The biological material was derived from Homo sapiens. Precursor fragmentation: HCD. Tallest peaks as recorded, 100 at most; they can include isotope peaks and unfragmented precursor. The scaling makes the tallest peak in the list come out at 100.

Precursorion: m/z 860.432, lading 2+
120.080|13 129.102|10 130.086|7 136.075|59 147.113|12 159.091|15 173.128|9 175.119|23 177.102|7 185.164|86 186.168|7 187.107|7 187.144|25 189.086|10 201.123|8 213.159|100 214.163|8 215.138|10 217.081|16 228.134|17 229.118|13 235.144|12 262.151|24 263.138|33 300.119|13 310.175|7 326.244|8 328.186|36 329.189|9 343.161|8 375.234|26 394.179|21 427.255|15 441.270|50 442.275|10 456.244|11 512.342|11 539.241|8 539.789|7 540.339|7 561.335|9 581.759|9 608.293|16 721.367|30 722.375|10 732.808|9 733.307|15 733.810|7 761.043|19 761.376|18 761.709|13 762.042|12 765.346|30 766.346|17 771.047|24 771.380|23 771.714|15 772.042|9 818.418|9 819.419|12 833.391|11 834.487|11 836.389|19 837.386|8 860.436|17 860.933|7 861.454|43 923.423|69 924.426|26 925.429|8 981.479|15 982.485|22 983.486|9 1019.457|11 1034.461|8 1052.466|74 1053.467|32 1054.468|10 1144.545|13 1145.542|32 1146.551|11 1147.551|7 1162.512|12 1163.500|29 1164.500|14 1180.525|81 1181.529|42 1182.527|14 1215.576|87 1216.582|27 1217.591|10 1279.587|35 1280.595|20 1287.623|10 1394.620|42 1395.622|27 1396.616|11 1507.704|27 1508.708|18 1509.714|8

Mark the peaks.
175.119 is y1; 262.151 is y2; 375.234 is y3; 561.335 is y5; 721.367 is y6; 836.389 is y7; 923.423 is y8; 1052.466 is y9; 1180.525 is y10; 1279.587 is y11; 1394.620 is y12; 1507.704 is y13; 213.159 is b2; 326.244 is b3; 441.270 is b4; 540.339 is b5; 1034.461 is y9-H2O; 1162.512 is y10-H2O; 1163.500 is y10-NH3; 581.759 is y10-H2O++; 981.479 is b9-H2O; 185.164 is a2; 512.342 is a5; 860.436 is parent++; 173.128 is internal-LS-CO; 187.107 is internal-SV; 189.086 is internal-ES-CO; 201.123 is internal-LS; 217.081 is internal-ES; 228.134 is internal-VQ; 229.118 is internal-LD; 328.186 is internal-VLD; 343.161 is internal-DVQ; 427.255 is internal-VLDV; 456.244 is internal-LDVQ; 186.168 is a2 isotope; 214.163 is b2 isotope; 329.189 is internal-VLD isotope; 442.275 is b4 isotope; 722.375 is y6 isotope; 837.386 is y7 isotope; 860.933 is parent++ isotope; 924.426 is y8 isotope; 925.429 is y8 2nd isotope; 1053.467 is y9 isotope; 1054.468 is y9 2nd isotope; 1164.500 is y10-NH3 isotope; 1181.529 is y10 isotope; 1182.527 is y10 2nd isotope; 1280.595 is y11 isotope; 1395.622 is y12 isotope; 1396.616 is y12 2nd isotope; 1508.708 is y13 isotope; 1509.714 is y13 2nd isotope

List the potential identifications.
LVLDVQESDC[Carbamidomethyl]SVLSR
Est. probability: 99%

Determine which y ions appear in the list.
y1, y2, y3, y5, y6, y7, y8, y9, y10, y11, y12 and y13.

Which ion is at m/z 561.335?
The ion y5 gives the peak at m/z 561.335; it corresponds to the last 5 residues (SVLSR), charge 1+.

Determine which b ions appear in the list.
b2, b3, b4 and b5.